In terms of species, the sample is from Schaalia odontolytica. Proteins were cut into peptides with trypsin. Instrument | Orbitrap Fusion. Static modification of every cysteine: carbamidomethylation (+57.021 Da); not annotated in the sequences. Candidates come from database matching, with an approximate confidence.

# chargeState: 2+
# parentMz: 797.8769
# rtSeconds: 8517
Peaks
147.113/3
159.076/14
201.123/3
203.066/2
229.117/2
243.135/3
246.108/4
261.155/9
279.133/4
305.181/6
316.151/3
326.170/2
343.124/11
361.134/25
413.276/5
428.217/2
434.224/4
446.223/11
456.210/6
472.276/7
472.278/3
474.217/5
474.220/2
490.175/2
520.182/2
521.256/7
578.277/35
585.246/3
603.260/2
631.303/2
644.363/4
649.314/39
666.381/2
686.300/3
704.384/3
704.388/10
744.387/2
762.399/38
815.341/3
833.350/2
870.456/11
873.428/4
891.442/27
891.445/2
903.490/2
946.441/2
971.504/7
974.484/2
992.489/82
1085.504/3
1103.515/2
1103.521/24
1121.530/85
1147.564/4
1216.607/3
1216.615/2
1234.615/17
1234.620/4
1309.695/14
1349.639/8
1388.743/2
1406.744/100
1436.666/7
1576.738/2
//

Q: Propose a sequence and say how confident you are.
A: SASDIETELAGSEGTK
Match confidence: near certain, 99%

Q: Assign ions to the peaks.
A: 1121.53: y11 | 992.49: y10 | 649.31: y7 | 762.40: y8 | 578.28: y6 | 891.44: y9 | 361.13: b4 | 1103.52: y11-H2O | 1234.62: y12 | 159.08: b2 | 343.12: b4-H2O | 446.22: y9²⁺ | 1349.64: y13 | 1436.67: y14 | 521.26: y5 | 456.21: b5-H2O | 305.18: y3 | 246.11: b3 | 434.22: y4 | 873.43: y9-H2O | 815.34: b8-H2O | 585.25: b6-H2O | 201.12: int DI-CO | 316.15: int SDI | 1216.61: y12-H2O | 147.11: y1 | 686.30: b7-H2O | 243.14: int IE | 474.22: b5 | 974.48: y10-H2O | 203.07: int SD | 946.44: b9 | 631.30: y7-H2O | 833.35: b8 | 603.26: b6 | 744.39: y8-H2O | 229.12: int DI

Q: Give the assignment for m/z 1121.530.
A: The peak at m/z 1121.530 belongs to y11, i.e. the last 11 residues (ETELAGSEGTK), charge 1+.

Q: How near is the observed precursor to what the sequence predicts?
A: m/z calculated: 797.8758. Resulting error: +1.4 ppm.